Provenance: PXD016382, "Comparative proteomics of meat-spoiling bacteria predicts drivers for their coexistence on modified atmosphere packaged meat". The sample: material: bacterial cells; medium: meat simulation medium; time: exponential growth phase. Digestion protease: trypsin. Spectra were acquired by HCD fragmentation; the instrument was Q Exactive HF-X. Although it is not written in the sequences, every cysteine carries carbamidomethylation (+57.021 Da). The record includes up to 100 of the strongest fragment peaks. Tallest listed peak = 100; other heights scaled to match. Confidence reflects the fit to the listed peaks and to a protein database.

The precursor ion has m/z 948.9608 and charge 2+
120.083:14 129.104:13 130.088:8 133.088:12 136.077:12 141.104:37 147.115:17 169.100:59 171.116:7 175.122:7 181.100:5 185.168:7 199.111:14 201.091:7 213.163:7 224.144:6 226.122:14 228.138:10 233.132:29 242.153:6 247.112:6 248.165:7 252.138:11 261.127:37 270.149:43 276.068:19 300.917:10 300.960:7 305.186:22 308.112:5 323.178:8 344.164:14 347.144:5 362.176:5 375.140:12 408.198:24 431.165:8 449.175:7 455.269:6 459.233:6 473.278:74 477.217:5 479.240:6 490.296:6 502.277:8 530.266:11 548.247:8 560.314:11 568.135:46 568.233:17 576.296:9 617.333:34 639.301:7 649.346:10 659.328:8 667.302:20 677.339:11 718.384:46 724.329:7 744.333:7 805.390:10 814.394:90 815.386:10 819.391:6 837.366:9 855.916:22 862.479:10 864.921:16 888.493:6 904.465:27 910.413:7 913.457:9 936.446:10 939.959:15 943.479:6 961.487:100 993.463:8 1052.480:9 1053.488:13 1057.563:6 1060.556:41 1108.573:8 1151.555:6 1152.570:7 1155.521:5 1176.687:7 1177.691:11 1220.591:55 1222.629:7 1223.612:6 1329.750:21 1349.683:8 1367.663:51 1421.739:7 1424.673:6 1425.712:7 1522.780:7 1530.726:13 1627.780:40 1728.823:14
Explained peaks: 120.08: imm(F) | 129.10: y1-H2O | 130.09: y1-NH3 | 136.08: imm(Y) | 141.10: a2 | 147.12: y1 | 169.10: b2 | 171.12: PT-CO internal | 181.10: PT-H2O internal | 199.11: PT internal | 226.12: PAG internal | 233.13: PY-CO internal | 242.15: a3 | 248.17: y2 | 252.14: b3-H2O | 261.13: PY internal | 270.15: b3 | 305.19: y3 | 308.11: FC internal | 344.16: TPY-H2O internal | 362.18: TPY internal | 408.20: PYF internal | 455.27: y5-H2O | 459.23: PTPY internal | 473.28: y5 | 502.28: a5 | 530.27: b5 | 560.31: y6 | 568.23: PYFC internal | 617.33: y7 | 649.35: a6 | 659.33: b6-H2O | 667.30: PYFCV internal | 677.34: b6 | 718.38: y8 | 805.39: y15-H2O^2+ | 814.39: y15^2+ | 837.37: b7 | 855.92: y16-H2O^2+ | 864.92: y16^2+ | 904.47: y9 | 936.45: b8 | 939.96: p-H2O^2+ | 943.48: y10-H2O | 961.49: y10 | 993.46: b9 | 1060.56: y11 | 1220.59: y12 | 1367.66: y13 | 1530.73: y14 | 1627.78: y15 | 1728.82: y16
Possible peptides:
1. APTPYFCVGWTGSPAGTK - very high, 99%
Molecular formula: C87H125N21O25S
Monoisotopic mass: 1895.8876 Da
Precursor mass error: +10.2 ppm
Share of listed intensity explained: 73%